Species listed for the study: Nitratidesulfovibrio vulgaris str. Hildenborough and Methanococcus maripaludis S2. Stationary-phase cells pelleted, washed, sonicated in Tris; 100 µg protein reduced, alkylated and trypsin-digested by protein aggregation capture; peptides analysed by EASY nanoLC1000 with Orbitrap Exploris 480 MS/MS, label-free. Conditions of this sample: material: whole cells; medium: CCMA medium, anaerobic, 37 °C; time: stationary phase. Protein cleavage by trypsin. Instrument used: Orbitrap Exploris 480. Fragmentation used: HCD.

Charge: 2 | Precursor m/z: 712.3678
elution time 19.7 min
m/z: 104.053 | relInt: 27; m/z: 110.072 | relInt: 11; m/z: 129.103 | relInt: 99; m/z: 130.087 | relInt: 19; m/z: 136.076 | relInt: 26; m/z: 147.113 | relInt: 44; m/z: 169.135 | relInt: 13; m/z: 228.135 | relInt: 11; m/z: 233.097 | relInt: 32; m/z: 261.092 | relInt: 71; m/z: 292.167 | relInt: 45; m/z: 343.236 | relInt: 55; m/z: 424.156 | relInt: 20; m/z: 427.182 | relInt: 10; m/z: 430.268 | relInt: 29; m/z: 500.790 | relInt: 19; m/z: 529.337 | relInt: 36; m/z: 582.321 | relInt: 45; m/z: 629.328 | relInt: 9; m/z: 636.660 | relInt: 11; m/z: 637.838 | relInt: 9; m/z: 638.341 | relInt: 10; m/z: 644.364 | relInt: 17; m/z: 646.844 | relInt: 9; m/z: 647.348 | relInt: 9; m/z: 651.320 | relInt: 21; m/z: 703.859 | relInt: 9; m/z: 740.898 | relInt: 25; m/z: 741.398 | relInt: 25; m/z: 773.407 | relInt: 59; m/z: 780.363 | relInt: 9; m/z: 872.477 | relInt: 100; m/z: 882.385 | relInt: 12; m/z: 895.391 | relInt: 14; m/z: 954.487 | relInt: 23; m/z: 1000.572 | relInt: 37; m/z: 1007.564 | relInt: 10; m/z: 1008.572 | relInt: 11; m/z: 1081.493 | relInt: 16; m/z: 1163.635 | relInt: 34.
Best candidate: MEYKVEDVSPVK
Match probability: 99%
Modifications: none | Formula: C63H102N14O21S | Theoretical neutral mass: 1422.7065 Da | Error: +10.2 ppm | Cleavages seen: 10 of 11 | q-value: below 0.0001 | From protein: Trigger factor (tig, Q72CE9) | Location: 1-12 | Neutral mass: 1422.721 Da | Order taken from the database: P10-V11
Labelled peaks:
m/z 872.48: y8+
m/z 129.10: y1-H2O+
m/z 261.09: b2+
m/z 773.41: y7+
m/z 343.24: y3+
m/z 292.17: internal-YK
m/z 582.32: y10++
m/z 147.11: y1+
m/z 1000.57: y9+
m/z 529.34: y5+
m/z 1163.64: y10+
m/z 233.10: a2+
m/z 430.27: y4+
m/z 104.05: immonium M
m/z 136.08: immonium Y
m/z 651.32: b5+
m/z 424.16: b3+
m/z 130.09: y1-NH3+
m/z 500.79: y9++
m/z 644.36: y6+
m/z 1081.49: b9+
m/z 895.39: b7+
m/z 638.34: y11-H2O++ M+1
m/z 647.35: y11++ M+1
m/z 646.84: y11++
m/z 780.36: b6+
m/z 637.84: y11-H2O++